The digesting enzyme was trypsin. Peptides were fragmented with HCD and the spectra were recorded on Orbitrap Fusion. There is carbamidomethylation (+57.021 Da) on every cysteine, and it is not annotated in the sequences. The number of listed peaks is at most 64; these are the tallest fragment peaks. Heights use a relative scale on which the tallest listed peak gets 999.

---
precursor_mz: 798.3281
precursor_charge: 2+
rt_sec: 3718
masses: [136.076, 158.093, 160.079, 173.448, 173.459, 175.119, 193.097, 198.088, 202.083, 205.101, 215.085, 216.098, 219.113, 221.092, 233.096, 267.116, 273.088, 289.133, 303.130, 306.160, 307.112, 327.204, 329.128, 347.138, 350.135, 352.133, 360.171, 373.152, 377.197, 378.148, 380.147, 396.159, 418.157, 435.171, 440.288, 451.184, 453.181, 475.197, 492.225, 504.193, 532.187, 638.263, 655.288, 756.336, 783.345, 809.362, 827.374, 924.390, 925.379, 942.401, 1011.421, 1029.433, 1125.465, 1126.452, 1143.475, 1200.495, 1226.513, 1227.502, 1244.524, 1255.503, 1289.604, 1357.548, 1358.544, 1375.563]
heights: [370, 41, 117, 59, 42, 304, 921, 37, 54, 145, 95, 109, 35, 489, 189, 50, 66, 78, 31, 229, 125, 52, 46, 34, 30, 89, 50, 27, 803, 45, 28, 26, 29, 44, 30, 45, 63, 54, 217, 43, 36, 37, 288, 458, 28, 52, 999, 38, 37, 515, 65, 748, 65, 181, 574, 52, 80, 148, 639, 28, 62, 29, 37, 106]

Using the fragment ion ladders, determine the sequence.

At charge 2+, a precursor m/z of 798.3281 gives a neutral mass of 1594.642 Da.

y ladder, read from the C-terminal end, beginning with water plus a proton (19.018):
y1 175.119: +156.101 = R
y2 306.160: +131.041 = M
y3 377.197: +71.037 = A
y4 492.225: +115.028 = D
y5 655.288: +163.063 = Y
y6 756.336: +101.048 = T
y7 827.374: +71.038 = A
y8 942.401: +115.027 = D
y9 1029.433: +87.032 = S
y10 1143.475: +114.042 = N
y11 1244.524: +101.049 = T
y12 1375.563: +131.039 = M
Last y ion to MH+: 220.09 = maybe G + Y; order not shown

b ladder, read from the N-terminal end, beginning with a proton (1.007):
b2 221.092: +220.085 = maybe G + Y; order not shown
b3 352.133: +131.041 = M
b4 453.181: +101.048 = T

That gives <220.085>MTNSDATYDAMR; these steps do not settle the rest.

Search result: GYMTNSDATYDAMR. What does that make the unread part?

Gap 220.085 -> GY (220.085)
Its calculated mass is 1594.639 Da, and the precursor gives 1594.642.

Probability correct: 99%
Interpreted peaks: 175.12 -> y1, 306.16 -> y2, 377.20 -> y3, 492.23 -> y4, 655.29 -> y5, 756.34 -> y6, 827.37 -> y7, 942.40 -> y8, 1029.43 -> y9, 1143.48 -> y10, 1244.52 -> y11, 1375.56 -> y12, 221.09 -> b2, 352.13 -> b3, 453.18 -> b4, 158.09 -> y1-NH3, 289.13 -> y2-NH3, 360.17 -> y3-NH3, 475.20 -> y4-NH3, 638.26 -> y5-NH3, 809.36 -> y7-H2O, 924.39 -> y8-H2O, 925.38 -> y8-NH3, 1011.42 -> y9-H2O, 1125.47 -> y10-H2O, 1126.45 -> y10-NH3, 1226.51 -> y11-H2O, 1227.50 -> y11-NH3, 1357.55 -> y12-H2O, 1358.54 -> y12-NH3, 435.17 -> b4-H2O, 193.10 -> a2, 198.09 -> internal TN-H2O, 202.08 -> internal NS, 205.10 -> internal MT-CO, 215.09 -> internal MT-H2O, 216.10 -> internal TN, 233.10 -> internal MT, 303.13 -> internal TNS, 329.13 -> internal MTN-H2O, 347.14 -> internal MTN, 350.14 -> internal YDA, 378.15 -> internal YMT-H2O, 380.15 -> internal TYD, 396.16 -> internal YMT, 418.16 -> internal TNSD, 451.18 -> internal DATY, 136.08 -> imm Y